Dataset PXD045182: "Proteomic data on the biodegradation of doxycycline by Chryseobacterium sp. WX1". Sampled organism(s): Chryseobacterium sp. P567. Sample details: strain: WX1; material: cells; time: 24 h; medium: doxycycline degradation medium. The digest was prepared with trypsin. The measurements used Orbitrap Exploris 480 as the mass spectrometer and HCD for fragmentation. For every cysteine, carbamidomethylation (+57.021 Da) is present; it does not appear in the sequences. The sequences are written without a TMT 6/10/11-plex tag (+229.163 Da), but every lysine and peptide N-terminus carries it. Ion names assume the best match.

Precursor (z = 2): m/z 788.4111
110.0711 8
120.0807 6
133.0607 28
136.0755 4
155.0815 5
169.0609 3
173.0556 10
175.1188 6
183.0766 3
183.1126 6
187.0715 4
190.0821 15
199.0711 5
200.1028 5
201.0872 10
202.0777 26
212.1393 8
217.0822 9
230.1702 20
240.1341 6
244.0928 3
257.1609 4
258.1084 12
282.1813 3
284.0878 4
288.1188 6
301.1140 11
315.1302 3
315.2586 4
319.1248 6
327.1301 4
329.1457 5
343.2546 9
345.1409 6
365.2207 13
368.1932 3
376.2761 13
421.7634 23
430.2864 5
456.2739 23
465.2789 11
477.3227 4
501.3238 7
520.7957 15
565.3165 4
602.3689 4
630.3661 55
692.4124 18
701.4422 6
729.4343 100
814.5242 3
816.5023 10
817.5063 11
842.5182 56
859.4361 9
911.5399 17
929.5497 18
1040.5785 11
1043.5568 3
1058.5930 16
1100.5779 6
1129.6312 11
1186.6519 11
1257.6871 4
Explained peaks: y1 +N at 133.06 | y2 +G at 190.08 | y3 +E at 319.12 | b1 +I at 343.25 | b2 +S at 430.29 | b3 +A at 501.32 | b4 +E at 630.37 | b5 +V at 729.43 | b6 +I at 842.52 | b7 +S at 929.55 | b8 +E at 1058.59 | b9 +A at 1129.63 | b10 +G at 1186.65 | b11 +A at 1257.69 | y2-NH3 at 173.06 | y3-H2O at 301.11 | b7-H2O at 911.54 | b8-H2O at 1040.58 | a1 at 315.26 | a4 at 602.37 | a5 at 701.44 | a6 at 814.52 | int EG-H2O at 169.06 | int AE-H2O at 183.08 | int EG at 187.07 | int SE-H2O at 199.07 | int AGA at 200.10 | int AE at 201.09 | int SE at 217.08 | int EAG at 258.11 | int SAE at 288.12 | int GAEG at 315.13 | int EAGA at 329.15 | int SEAG at 345.14 | whole tag at 230.17
Possible sequences:
* ISAEVISEAGAEGN (confidence 0.90)
Mass error: +5.4 ppm
Share of listed intensity explained: 66%
Bonds covered: 13 of 13
Neutral mass: 1574.808 Da
Cleavage: one end was not made by the enzyme
Residues whose order the peaks leave open: none